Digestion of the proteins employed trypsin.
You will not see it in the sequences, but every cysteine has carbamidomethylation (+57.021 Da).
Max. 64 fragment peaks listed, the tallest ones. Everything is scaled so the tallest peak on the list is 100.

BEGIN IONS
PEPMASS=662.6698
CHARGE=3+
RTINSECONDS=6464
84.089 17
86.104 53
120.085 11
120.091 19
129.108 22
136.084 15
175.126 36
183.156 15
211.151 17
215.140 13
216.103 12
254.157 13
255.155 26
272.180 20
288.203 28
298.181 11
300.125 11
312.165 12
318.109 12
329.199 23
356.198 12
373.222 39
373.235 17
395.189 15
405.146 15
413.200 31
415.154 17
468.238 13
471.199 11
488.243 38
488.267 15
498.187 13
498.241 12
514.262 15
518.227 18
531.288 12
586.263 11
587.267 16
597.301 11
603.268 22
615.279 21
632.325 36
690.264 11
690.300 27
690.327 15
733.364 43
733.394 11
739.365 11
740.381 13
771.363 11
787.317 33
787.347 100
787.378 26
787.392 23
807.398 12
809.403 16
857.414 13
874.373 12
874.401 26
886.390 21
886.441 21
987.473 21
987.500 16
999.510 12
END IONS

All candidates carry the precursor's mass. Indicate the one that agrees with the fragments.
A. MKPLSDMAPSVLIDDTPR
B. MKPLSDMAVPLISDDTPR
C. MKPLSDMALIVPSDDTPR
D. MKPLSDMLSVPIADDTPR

The answer is C. Matched b and y ions: 6 for A, 7 for B, 11 for C and 6 for D.

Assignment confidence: very strong, 99%
Assigned peaks: y2-H2O 254.157 | y2 272.180 | internal-PLS 298.181 | internal-DMA 318.109 | a3 329.199 | y3-NH3 356.198 | y3 373.222 | internal-SDMA 405.146 | internal-PLSD 413.200 | y4 488.243 | y5-NH3 586.263 | y5 603.268 | internal-PLSDMA 615.279 | y6 690.300 | y7 787.347 | b15++ 807.398 | b8-NH3 857.414 | b8 874.401 | y8 886.441 | b9 987.500 | y9 999.510